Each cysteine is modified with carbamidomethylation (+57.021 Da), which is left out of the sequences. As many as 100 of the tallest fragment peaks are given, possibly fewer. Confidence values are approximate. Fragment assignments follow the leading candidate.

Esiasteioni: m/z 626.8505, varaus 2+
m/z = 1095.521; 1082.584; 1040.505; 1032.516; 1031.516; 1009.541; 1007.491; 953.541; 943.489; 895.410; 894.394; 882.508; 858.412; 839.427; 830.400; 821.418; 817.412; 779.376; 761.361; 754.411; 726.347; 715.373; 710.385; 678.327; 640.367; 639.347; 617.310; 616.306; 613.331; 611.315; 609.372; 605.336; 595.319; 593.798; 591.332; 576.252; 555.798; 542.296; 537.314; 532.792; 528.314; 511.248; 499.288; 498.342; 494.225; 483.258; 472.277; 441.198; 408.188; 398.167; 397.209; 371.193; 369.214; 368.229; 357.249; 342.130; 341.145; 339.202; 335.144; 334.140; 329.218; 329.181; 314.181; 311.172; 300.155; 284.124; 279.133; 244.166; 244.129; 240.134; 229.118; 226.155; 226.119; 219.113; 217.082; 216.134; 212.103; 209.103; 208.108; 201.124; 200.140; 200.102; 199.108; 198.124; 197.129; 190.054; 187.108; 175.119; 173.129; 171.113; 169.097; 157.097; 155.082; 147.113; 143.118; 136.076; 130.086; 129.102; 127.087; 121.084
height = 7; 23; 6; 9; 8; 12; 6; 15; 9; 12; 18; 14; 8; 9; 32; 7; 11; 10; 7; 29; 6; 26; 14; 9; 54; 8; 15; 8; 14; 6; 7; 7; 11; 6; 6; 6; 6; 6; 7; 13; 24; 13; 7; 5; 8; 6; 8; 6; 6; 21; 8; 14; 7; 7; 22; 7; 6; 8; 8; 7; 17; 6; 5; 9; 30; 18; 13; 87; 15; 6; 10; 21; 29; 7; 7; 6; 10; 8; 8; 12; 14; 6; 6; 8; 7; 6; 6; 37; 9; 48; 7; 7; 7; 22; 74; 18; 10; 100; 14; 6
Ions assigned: y1 (147.113), y2 (244.166), y3 (357.249), y4 (472.277), y6 (640.367), y7 (754.411), y8 (882.508), y9 (953.541), y10 (1082.584), y11^2 (591.332), b2 (171.113), b3 (300.155), b4 (371.193), b5 (499.288), b6 (613.331), b7 (710.385), b10 (1009.541), y1-H2O (129.102), y1-NH3 (130.086), y2-H2O (226.155), y10-H2O^2 (532.792), b6-H2O (595.319), a2 (143.118), internal PAD (284.124), internal EAK-H2O (311.172), internal AKN (314.181), internal EAK (329.181), internal PADL (397.209), internal NPAD (398.167)
Putative peptide: AVEAKNPADLPK (confidence 0.99)
Modified residues: none
Calculated monoisotopic mass: 1251.6823 Da
Share of listed intensity explained: 50%
Protein's organism: Homo sapiens
Observed mass: 1251.686 Da
Order not fixed by the main ion series: none

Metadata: Sample organism: Homo sapiens. Sample conditions: clinical group: histologically normal; time: fetal; material: ovary; extract: basic reversed-phase peptide fractionation; method: basic reversed-phase fractionation, LTQ Orbitrap Elite; fraction: 16. The fragments were produced by HCD.